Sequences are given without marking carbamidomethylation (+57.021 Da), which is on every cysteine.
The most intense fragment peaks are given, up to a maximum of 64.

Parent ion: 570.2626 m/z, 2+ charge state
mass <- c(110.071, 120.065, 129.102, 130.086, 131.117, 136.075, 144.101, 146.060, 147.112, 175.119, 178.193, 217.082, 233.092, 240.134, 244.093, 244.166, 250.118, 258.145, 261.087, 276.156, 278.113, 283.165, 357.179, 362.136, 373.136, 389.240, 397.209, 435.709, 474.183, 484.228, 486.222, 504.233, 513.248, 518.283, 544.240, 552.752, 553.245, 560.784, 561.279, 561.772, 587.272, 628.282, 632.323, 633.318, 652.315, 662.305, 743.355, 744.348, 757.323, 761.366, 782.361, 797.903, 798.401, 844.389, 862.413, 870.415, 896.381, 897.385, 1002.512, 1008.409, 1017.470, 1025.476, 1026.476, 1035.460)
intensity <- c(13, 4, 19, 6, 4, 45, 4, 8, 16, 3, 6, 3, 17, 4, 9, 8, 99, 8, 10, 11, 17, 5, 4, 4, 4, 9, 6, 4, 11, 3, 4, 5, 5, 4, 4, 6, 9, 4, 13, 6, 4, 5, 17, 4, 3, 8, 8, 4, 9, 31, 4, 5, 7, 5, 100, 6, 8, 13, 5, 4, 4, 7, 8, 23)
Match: NYTENELEK, probability 99%
Mods: none
Calculated mass: 1138.5142 Da
Intensity explained: 65%
Bonds covered: 8 of 8
Protein's organism: Homo sapiens
Precursor neutral mass: 1138.511 Da
Annotated peaks: 129.102 y1-H2O; 130.086 y1-NH3; 136.075 Y immonium; 147.112 y1; 244.093 EN internal; 250.118 a2; 258.145 y2-H2O; 261.087 b2-NH3; 276.156 y2; 278.113 b2; 357.179 NEL internal; 362.136 b3-NH3; 373.136 ENE internal; 389.240 y3; 474.183 TENE internal; 486.222 ENEL internal; 504.233 y8-H2O^2+; 513.248 y8^2+; 518.283 y4; 632.323 y5; 743.355 y6-H2O; 744.348 y6-NH3; 761.366 y6; 862.413 y7; 1025.476 y8; 1026.476 y8 M+1

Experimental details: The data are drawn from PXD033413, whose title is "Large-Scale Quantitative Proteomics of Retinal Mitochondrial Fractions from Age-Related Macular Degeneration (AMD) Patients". Origin (species): Homo sapiens. Experimental condition: material: retinal pigment epithelium, organelle-enriched fraction; clinical group: early AMD (Minnesota Grading System stage 2). Protease for the digest: trypsin. Instrument | Orbitrap Fusion Lumos.